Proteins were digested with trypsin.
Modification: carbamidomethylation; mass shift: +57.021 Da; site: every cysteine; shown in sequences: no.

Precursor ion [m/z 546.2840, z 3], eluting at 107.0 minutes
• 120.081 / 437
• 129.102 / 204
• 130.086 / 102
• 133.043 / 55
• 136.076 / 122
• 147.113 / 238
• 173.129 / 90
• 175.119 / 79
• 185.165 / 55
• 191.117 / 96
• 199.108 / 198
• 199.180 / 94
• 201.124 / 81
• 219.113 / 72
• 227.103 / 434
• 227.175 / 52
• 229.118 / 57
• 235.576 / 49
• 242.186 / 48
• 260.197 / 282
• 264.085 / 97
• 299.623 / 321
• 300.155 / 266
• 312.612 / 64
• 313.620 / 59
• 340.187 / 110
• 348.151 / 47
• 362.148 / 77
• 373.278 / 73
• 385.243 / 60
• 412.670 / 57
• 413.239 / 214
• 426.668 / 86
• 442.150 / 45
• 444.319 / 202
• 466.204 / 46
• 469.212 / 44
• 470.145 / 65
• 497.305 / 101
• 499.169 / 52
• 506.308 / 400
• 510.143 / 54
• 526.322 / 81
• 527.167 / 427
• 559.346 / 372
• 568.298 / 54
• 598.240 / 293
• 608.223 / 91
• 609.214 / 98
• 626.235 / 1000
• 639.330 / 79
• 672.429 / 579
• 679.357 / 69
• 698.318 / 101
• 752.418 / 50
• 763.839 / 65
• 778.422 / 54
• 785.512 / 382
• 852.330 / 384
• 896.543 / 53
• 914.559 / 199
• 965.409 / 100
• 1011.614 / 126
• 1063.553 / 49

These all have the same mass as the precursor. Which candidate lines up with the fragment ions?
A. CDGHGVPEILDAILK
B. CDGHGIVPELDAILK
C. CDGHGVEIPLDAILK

Choice A (CDGHGVPEILDAILK).

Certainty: confident, 99%
Ions assigned: 129.102 y1-H2O; 130.086 y1-NH3; 133.043 a1; 147.113 y1; 199.108 internal-PE-CO; 199.180 internal-IL-CO; 201.124 internal-LD-CO; 227.103 internal-PE; 227.175 internal-IL; 229.118 internal-LD; 235.576 b4++; 242.186 y2-H2O; 260.197 y2; 264.085 b5++; 300.155 internal-LDA; 313.620 b6++; 340.187 internal-PEI; 362.148 b7++; 373.278 y3; 413.239 internal-ILDA; 426.668 b8++; 442.150 a4; 444.319 y4; 470.145 b4; 497.305 y9-H2O++; 499.169 a5; 506.308 y9++; 527.167 b5; 559.346 y5; 568.298 internal-PEILD; 598.240 a6; 608.223 b6-H2O; 626.235 b6; 639.330 internal-PEILDA; 672.429 y6; 785.512 y7; 852.330 b8; 896.543 y8-H2O; 914.559 y8; 965.409 b9; 1011.614 y9